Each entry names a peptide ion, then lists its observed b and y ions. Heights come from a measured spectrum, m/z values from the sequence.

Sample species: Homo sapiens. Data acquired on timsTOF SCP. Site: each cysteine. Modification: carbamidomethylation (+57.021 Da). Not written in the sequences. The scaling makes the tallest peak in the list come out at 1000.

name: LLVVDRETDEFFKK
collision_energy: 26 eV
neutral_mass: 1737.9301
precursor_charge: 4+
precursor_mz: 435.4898
data:
  275.208: 1000  # y2
  422.276: 802  # y3
  457.735: 638  # y7++
  569.345: 629  # y4
  600.306: 905  # y9++
  657.820: 854  # y10++
  698.387: 448  # y5
  707.354: 767  # y11++
  914.462: 664  # y7
  1041.557: 95  # b9

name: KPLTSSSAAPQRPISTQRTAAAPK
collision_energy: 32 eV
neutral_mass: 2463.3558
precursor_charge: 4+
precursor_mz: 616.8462
data:
  226.155: 830  # b2
  244.166: 564  # y2
  264.163: 61  # b5++
  386.240: 749  # y4
  440.287: 259  # b4
  558.325: 306  # y6
  612.838: 1000  # b12++
  620.854: 769  # y12++
  772.420: 456  # b8
  811.460: 775  # y15++
  846.979: 626  # y16++
  882.497: 755  # y17++
  926.013: 796  # y18++
  969.529: 129  # y19++
  1013.045: 864  # y20++
  1063.569: 633  # y21++
  1120.111: 796  # y22++

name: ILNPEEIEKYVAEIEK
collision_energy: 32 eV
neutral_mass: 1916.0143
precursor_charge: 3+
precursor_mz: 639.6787
data:
  341.218: 809  # b3
  518.282: 957  # y4
  589.319: 756  # y5
  788.909: 1000  # y13++
  845.930: 809  # y14++
  1221.672: 409  # y10

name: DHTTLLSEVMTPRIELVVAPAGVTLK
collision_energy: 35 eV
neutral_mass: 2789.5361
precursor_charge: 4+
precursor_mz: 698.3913
data:
  343.216: 1000  # y7++
  361.245: 152  # y3
  449.219: 537  # b8++
  498.753: 556  # b9++
  588.372: 695  # y6
  663.324: 490  # b12++
  681.357: 60  # b6
  685.424: 868  # y7
  756.461: 437  # y8
  768.389: 569  # b7
  862.438: 517  # b15++
  897.431: 252  # b8
  898.029: 271  # y17++
  918.980: 708  # b16++
  968.514: 742  # b17++

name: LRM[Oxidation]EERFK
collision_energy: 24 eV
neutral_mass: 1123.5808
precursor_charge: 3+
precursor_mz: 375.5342
data:
  270.192: 589  # b2
  290.166: 866  # y4++
  354.687: 515  # y5++
  417.228: 522  # b3
  428.205: 828  # y6++
  450.282: 433  # y3
  506.256: 1000  # y7++
  546.270: 396  # b4
  579.325: 485  # y4
  675.313: 806  # b5
  708.367: 537  # y5

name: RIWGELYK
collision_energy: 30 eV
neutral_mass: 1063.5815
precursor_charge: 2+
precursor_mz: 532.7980
data:
  310.176: 545  # y2
  423.260: 334  # y3
  513.293: 214  # b4
  609.324: 135  # y5
  642.336: 1000  # b5
  755.420: 853  # b6
  795.404: 238  # y6
  908.488: 154  # y7
  918.483: 108  # b7

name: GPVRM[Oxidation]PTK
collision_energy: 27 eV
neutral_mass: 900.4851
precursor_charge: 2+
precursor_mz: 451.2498
data:
  345.213: 783  # y3
  410.251: 883  # b4
  492.249: 1000  # y4
  557.286: 800  # b5
  648.350: 483  # y5
  654.339: 367  # b6
  747.418: 758  # y6
  755.387: 342  # b7

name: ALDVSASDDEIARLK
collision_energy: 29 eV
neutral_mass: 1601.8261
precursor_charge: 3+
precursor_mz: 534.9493
data:
  300.155: 173  # b3
  399.224: 186  # b4
  416.298: 381  # y3
  480.261: 286  # y8++
  486.256: 346  # b5
  487.335: 132  # y4
  523.777: 381  # y9++
  559.296: 368  # y10++
  600.419: 368  # y5
  602.812: 1000  # y11++
  652.346: 251  # y12++
  672.326: 179  # b13++
  709.860: 557  # y13++
  729.462: 179  # y6
  759.352: 437  # b8
  766.402: 311  # y14++
  844.489: 264  # y7
  959.516: 198  # y8
  1046.548: 182  # y9
  1117.585: 289  # y10
  1204.617: 230  # y11

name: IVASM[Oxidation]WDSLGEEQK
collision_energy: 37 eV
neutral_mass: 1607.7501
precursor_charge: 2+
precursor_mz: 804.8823
data:
  275.171: 1000  # y2
  284.197: 558  # b3
  371.229: 952  # b4
  404.214: 846  # y3
  518.264: 750  # b5
  533.257: 702  # y4
  590.278: 654  # y5
  703.362: 673  # y6
  790.394: 865  # y7
  905.421: 711  # y8
  906.403: 817  # b8
  1076.508: 394  # b10
  1091.500: 942  # y9
  1238.536: 183  # y10
  1325.568: 212  # y11

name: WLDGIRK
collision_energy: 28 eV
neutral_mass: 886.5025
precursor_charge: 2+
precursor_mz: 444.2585
data:
  300.171: 81  # b2
  303.214: 154  # y2
  416.298: 91  # y3
  473.319: 671  # y4
  588.346: 1000  # y5
  701.430: 494  # y6
  741.404: 97  # b6

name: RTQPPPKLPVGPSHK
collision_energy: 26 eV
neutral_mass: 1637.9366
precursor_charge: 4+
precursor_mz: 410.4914
data:
  234.632: 280  # y4++
  284.172: 397  # y2
  371.204: 447  # y3
  386.215: 466  # b3
  459.780: 1000  # b8++
  468.257: 571  # y4
  483.267: 317  # b4
  508.306: 938  # b9++
  525.278: 546  # y5
  624.346: 280  # y6
  677.373: 559  # b6
  721.399: 478  # y7
  805.468: 553  # b7
  834.483: 323  # y8